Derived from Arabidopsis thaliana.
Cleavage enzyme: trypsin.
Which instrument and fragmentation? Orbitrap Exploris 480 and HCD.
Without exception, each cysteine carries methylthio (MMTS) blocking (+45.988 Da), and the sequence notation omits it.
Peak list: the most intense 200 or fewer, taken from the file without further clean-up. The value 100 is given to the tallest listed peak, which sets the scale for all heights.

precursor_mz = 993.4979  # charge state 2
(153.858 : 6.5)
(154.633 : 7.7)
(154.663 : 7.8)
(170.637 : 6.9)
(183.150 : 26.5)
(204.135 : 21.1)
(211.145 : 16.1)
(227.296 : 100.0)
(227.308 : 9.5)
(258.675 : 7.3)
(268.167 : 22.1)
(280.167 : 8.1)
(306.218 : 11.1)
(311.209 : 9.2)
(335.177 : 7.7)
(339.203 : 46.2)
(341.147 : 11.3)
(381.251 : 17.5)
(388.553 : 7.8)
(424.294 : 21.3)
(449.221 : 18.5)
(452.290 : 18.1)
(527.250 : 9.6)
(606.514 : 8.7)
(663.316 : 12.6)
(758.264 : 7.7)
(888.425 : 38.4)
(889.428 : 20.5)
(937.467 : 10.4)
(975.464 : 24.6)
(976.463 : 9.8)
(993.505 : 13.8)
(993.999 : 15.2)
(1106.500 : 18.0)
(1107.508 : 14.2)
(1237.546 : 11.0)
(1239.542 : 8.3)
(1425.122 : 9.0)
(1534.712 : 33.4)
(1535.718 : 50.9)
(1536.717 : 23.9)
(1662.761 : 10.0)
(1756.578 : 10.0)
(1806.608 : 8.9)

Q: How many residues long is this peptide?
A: The peptide is 19 residues long.

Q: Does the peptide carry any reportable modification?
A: No reportable modification.

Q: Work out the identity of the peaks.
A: a2 183.150, y2 204.135, b2 211.145, PLG internal 268.167, b3-H2O 306.218, y3 335.177, PLGA internal 339.203, PQD internal 341.147, b4 381.251, a5 424.294, y4 449.221, b5 452.290, y6 663.316, y8 888.425, y8 M+1 889.428, y9 975.464, y9 M+1 976.463, p^2+ 993.505, p^2+ M+1 993.999, y10 1106.500, y10 M+1 1107.508, y11 1237.546, y14 1534.712, y14 M+1 1535.718, y14 M+2 1536.717, y16 1662.761

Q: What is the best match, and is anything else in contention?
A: LPLGAPSLMMSPQDVNMGK - 99%